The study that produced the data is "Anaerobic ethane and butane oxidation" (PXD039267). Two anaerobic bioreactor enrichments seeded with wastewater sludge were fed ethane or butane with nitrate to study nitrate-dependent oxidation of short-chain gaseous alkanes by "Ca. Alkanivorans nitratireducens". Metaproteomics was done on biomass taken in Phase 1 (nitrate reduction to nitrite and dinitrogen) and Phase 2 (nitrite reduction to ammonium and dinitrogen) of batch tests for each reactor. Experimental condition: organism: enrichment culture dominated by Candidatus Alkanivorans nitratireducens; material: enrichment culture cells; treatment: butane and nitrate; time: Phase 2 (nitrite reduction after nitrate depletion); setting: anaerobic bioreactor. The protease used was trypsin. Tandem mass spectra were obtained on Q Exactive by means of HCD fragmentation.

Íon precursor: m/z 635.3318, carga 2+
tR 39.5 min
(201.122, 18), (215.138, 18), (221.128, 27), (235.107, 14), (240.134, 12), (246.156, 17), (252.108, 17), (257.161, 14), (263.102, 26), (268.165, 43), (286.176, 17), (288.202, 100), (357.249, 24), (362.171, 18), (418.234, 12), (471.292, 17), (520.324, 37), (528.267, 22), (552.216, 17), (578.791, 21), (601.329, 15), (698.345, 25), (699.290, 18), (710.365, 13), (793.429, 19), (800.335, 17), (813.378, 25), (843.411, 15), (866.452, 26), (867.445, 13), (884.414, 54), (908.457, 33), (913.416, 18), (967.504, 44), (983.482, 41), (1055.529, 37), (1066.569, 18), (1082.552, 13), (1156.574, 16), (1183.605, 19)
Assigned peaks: 215.14 -> b2, 357.25 -> y3, 471.29 -> y4, 528.27 -> y9^2, 578.79 -> y10^2, 793.43 -> y7, 908.46 -> y8, 913.42 -> b8, 1055.53 -> y9, 1156.57 -> y10
Potential peptides:
1. ITFDANHNPIK	very high
Chemical formula: C57H88N16O17 | Mass error: -1.8 ppm | Bonds covered: 6 of 10 | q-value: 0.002 | Peptide ends: one end was not made by the enzyme | Order not shown by the fragments: A5-H7, P9-K11